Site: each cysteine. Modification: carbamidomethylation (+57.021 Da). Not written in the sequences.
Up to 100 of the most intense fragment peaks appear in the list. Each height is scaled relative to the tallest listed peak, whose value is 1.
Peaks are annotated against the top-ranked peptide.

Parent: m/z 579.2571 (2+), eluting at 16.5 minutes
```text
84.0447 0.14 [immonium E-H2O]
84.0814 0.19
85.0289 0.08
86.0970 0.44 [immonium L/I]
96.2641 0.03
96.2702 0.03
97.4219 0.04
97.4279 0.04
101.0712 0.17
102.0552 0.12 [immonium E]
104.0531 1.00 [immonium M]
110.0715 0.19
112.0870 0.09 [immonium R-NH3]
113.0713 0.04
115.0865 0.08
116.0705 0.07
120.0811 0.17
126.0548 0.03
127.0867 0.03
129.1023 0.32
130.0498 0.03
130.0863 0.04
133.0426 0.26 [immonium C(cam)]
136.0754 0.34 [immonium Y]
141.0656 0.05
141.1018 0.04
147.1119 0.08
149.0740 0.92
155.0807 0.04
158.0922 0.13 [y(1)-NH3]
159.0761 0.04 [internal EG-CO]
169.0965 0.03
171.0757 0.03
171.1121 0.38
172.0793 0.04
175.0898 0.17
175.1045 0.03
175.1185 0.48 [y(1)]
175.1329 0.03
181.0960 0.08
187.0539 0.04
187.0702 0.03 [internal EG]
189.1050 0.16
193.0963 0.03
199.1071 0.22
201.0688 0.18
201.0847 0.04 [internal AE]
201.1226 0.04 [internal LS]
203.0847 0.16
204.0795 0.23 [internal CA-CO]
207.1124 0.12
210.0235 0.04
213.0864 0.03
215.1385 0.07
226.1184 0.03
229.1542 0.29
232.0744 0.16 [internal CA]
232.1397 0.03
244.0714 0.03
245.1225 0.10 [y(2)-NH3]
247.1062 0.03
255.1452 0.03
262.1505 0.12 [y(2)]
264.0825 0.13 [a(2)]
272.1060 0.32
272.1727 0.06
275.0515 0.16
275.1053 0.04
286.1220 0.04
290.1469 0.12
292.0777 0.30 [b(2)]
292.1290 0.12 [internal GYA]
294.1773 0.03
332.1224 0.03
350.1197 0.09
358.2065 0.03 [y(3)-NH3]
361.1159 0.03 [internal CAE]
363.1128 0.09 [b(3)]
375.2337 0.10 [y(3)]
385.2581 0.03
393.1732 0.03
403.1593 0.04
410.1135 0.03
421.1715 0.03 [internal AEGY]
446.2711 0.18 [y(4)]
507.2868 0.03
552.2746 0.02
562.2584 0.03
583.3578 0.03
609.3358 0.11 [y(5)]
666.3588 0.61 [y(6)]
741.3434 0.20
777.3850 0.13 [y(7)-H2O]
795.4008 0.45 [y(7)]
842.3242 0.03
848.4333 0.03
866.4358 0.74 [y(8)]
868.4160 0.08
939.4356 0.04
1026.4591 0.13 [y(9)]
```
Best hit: MCAEGYALSR, 0.99
Chemical formula: C47H76N14O16S2; Monoisotopic mass: 1156.5005 Da; Precursor error: -0.7 ppm; Matched intensity: 52%; Cleavages seen: 9 of 9; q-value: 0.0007; From protein: Pro-epidermal growth factor (EGF, P01133); Residues: 340-349; Species: Homo sapiens; Stretches of unproven order: none

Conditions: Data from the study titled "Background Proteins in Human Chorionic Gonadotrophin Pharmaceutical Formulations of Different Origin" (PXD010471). Sample: Homo sapiens. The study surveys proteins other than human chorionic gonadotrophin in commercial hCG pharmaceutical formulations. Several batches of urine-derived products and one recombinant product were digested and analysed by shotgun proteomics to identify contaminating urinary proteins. Enzymatic digestion was performed using trypsin. Recorded with HCD fragmentation (instrument: Q Exactive).